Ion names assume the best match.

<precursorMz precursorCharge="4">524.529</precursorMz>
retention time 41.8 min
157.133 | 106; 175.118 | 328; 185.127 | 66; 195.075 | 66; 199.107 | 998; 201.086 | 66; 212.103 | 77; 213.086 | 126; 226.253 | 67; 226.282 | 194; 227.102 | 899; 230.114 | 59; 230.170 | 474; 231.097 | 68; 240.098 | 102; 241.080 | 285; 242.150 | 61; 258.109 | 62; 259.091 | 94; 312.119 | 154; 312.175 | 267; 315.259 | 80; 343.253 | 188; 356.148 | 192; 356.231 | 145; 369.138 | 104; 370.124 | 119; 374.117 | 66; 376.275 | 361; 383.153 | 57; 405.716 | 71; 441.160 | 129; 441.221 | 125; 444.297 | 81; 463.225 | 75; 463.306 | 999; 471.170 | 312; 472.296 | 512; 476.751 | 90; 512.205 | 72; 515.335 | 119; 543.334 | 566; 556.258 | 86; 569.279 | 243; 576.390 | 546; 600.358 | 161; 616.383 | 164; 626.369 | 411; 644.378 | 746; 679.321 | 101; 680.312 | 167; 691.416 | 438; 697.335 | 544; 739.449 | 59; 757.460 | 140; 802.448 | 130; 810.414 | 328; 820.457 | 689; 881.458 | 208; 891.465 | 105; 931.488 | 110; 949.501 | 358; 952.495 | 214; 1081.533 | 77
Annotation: 175.118 is y1, 312.175 is y2, 441.221 is y3, 569.279 is y4, 697.335 is y5, 810.414 is y6, 405.716 is y6^2, 881.458 is y7, 952.495 is y8, 476.751 is y8^2, 1081.533 is y9, 343.253 is b1, 472.296 is b2, 543.334 is b3, 644.378 is b4, 757.460 is b5, 679.321 is y5-H2O, 680.312 is y5-NH3, 626.369 is b4-H2O, 739.449 is b5-H2O, 315.259 is a1, 444.297 is a2, 515.335 is a3, 616.383 is a4, 230.170 is cleaved tag
Suggested sequence: (+229.16)-LEATLQEEAAIQQEHR (confident)
Modified residues: a TMT 6/10/11-plex tag on the N-terminus; Calculated mass: 2094.0908 Da; Share of listed intensity explained: 42%; Bond coverage: 14 of 15; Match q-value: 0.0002; Source protein: Mitochondrial proton/calcium exchanger protein (LETM1, O95202); Protein positions: 466-481; Order not fixed by the main ion series: Q6-E7

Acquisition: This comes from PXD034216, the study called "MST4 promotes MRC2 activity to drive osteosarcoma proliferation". Species sampled: Homo sapiens. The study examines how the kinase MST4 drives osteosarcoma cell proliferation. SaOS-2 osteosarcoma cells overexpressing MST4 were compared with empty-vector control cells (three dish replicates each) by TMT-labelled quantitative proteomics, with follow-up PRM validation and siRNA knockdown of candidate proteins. Sample conditions: strain: SaOS-2; material: osteosarcoma cells; tmt mix: MST4 overexpression and empty vector control, three replicates each. Digestion was done with trypsin. Spectra were acquired by HCD fragmentation; the instrument was Orbitrap Fusion.